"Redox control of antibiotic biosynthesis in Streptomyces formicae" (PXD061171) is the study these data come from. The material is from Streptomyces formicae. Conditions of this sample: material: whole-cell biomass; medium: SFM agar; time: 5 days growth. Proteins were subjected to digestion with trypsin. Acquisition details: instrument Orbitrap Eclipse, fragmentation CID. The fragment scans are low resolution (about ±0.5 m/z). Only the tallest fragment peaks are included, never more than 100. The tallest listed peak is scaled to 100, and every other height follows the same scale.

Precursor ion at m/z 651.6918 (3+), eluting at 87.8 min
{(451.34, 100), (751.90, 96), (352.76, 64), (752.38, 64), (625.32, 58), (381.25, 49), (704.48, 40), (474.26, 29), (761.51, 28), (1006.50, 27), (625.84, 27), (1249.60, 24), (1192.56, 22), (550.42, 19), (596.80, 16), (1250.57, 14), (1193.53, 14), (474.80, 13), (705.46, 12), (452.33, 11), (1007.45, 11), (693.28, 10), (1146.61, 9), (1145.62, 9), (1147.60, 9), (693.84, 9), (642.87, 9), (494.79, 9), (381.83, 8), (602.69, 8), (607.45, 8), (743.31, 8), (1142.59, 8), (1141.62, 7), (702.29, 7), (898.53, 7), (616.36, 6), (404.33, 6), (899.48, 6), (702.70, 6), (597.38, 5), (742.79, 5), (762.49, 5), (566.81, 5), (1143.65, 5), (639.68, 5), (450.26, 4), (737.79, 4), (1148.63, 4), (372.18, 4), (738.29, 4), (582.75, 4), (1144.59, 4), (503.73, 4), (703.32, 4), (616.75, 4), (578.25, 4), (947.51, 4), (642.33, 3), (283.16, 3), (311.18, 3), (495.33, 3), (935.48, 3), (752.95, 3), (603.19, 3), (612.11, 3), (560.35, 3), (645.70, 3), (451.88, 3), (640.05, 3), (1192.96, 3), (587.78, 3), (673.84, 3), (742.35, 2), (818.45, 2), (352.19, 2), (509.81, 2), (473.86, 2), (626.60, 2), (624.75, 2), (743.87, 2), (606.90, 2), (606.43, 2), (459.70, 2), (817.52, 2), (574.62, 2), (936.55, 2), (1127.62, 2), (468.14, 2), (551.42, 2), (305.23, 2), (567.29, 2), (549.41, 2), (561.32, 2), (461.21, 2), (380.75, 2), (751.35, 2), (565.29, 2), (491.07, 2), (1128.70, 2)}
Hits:
1) [TMTpro]-WWNGSAWGPGVK[TMTpro] 99%
Chemical formula: C81[13C]14H135N19[15N]4O21 | Calculated mass: 1952.0554 Da | Precursor error: -0.9 ppm | Bonds covered: 7 of 11 | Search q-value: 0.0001 | Source protein: Putative sialidase (KY5_7050c, A0A291QKH3) | Neutral mass: 1952.054 Da
Peak identities:
- 352.76: y4^2
- 381.25: y5^2
- 451.34: y1
- 474.26: y6^2
- 494.79: b6-18^2
- 503.73: b6^2
- 509.81: y7^2
- 550.42: y2
- 551.42: y2 isotope
- 596.80: b7^2
- 607.45: y3
- 625.32: b8^2
- 673.84: b9^2
- 693.28: b10-18^2
- 704.48: y4
- 705.46: y4 isotope
- 751.90: b11^2
- 761.51: y5
- 762.49: y5 isotope
- 935.48: b5
- 936.55: b5 isotope
- 947.51: y6
- 1006.50: b6
- 1007.45: b6 isotope
- 1145.62: y9-17
- 1192.56: b7
- 1249.60: b8
- 1250.57: b8 isotope